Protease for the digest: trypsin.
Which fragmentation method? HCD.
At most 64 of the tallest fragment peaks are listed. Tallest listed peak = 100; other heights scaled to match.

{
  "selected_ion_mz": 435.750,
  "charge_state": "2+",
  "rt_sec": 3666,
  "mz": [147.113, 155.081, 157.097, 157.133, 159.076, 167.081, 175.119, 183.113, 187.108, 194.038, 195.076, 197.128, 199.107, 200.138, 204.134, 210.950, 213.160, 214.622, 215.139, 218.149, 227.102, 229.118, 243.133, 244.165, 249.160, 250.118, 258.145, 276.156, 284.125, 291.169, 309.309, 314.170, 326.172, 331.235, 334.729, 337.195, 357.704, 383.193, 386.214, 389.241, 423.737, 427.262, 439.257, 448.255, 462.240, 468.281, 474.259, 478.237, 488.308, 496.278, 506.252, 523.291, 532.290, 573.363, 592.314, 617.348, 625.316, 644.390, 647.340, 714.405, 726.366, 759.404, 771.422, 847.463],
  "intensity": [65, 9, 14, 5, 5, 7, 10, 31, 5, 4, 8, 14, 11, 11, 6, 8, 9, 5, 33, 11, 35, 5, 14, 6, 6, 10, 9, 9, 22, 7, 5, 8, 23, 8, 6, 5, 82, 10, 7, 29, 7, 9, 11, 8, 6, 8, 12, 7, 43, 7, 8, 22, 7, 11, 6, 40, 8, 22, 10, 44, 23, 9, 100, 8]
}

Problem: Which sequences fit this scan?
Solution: {"VGPEVLEK": 0.99}

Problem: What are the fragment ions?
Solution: 147.11: y1, 155.08: int GP, 157.10: b2, 199.11: int PE-CO, 213.16: int VL, 215.14: int LE-CO, 227.10: int PE, 229.12: int EV, 243.13: int LE, 258.15: y2-H2O, 276.16: y2, 284.13: int GPE, 326.17: int PEV, 357.70: y6++, 383.19: b4, 386.21: y7++, 389.24: y3, 439.26: int PEVL, 488.31: y4, 617.35: y5, 714.41: y6, 771.42: y7

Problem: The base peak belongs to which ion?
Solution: m/z 771.422 represents y7, namely the last 7 residues (GPEVLEK), charge 1+.

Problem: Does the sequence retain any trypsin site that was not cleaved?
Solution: None were missed.

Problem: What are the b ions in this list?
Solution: b2 and b4.